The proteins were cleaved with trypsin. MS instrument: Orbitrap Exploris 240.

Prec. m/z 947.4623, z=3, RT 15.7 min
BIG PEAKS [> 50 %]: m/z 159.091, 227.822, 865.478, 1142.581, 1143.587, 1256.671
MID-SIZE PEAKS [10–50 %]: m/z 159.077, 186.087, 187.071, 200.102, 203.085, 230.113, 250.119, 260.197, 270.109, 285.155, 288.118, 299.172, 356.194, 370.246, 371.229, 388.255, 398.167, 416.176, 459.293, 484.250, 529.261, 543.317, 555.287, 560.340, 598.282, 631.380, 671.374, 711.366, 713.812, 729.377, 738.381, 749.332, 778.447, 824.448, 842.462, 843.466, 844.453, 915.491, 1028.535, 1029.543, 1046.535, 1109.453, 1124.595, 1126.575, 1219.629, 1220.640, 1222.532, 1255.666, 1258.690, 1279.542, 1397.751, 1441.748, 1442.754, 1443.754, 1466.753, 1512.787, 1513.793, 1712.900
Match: FPDPM[Oxidation]MNPYLGFAALLMAGIDGIQNK (prob. 0.20); else FPDPM[Oxidation]MNPYLGFAALLMAGLDGIQNK (prob. 0.20); else FPDPMM[Oxidation]NPYLGFAALLMAGIDGIQNK (prob. 0.15)
Precursor neutral mass: 2839.365 Da
Explained peaks for the first candidate: 844.453 = y8; 915.491 = y9; 1028.535 = y10-H2O; 1029.543 = y10-H2O 13C; 1046.535 = y10; 1109.453 = b9; 1142.581 = y11-NH3; 1222.532 = b10; 1255.666 = y12-NH3; 1279.542 = b11; 1397.751 = y14-NH3